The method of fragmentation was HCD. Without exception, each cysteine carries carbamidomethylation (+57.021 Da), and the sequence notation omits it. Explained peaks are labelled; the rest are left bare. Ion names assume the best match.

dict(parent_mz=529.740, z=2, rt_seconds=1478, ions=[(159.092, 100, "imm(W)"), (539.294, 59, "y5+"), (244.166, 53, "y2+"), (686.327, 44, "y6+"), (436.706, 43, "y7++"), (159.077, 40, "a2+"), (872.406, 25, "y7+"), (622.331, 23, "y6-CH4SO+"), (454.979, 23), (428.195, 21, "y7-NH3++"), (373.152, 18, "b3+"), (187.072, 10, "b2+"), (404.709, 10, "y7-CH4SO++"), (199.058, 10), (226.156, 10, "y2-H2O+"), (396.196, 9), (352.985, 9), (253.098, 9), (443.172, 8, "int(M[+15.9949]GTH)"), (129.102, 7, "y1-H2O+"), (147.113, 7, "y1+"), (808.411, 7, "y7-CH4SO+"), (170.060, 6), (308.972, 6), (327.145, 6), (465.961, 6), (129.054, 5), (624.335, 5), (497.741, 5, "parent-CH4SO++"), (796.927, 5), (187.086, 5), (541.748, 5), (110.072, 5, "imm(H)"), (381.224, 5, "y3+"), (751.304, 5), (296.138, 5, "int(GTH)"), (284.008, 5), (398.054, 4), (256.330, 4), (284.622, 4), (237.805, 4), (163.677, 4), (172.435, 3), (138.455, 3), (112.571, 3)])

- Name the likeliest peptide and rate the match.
  DAWM[+15.9949]GTHPK (99%)

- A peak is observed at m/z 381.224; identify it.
  Assignment for m/z 381.224: y3+, i.e. the last 3 residues (HPK), charge 1+.

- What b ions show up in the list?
  b2 and b3.